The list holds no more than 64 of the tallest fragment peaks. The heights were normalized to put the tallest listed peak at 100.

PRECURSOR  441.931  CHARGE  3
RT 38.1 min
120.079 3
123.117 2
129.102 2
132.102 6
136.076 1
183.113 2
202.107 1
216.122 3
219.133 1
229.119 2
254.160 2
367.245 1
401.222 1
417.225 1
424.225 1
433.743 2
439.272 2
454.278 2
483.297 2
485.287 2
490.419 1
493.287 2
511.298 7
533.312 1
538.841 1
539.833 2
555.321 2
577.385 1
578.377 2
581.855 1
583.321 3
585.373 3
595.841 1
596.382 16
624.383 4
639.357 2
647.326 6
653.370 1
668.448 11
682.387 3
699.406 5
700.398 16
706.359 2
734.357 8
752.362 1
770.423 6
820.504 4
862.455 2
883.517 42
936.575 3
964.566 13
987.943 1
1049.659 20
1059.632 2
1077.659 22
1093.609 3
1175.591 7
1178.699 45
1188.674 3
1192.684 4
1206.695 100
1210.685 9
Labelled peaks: y6+ 700.398, y11+ 1210.685, b3+ +LPR 367.245, b5+ +GS 511.298, b6+ +I 624.383, b8++ +PR 439.272, b9+ +S 964.566, b10+ +L 1077.659, b11+ +E 1206.695, y2-H2O+ 229.119, y6-H2O+ 682.387, y11-H2O+ 1192.684, b5-H2O+ 493.287, b10-H2O+ 1059.632, b11-H2O+ 1188.674, a9+ 936.575, a10+ 1049.659, a11+ 1178.699, internal PR 254.160, internal SIPR 454.278, internal PRSLE 583.321
Proposed sequence: LPRGSIPRSLEV, probability 99%
Mods: none | Theoretical neutral mass: 1322.7670 Da | Matched intensity: 61% | Cleavages seen: 8 of 11 | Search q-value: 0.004 | Protein's organism: Homo sapiens | Order not fixed by the main ion series: P2-R3, G4-S5, P7-R8

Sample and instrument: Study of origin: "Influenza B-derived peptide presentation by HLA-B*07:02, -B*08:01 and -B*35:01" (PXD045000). The biological source of the sample is Homo sapiens. Experimental condition: strain: C1R.B*07:02; material: B-lymphoblastoid cells; genotype: transfected with HLA-B*07:02; treatment: uninfected; extract: HLA class I peptides immunopurified with W6/32 antibody; fraction: pool 8. The peptides went into the measurement without being digested by a protease. The instrument in this experiment was Q Exactive.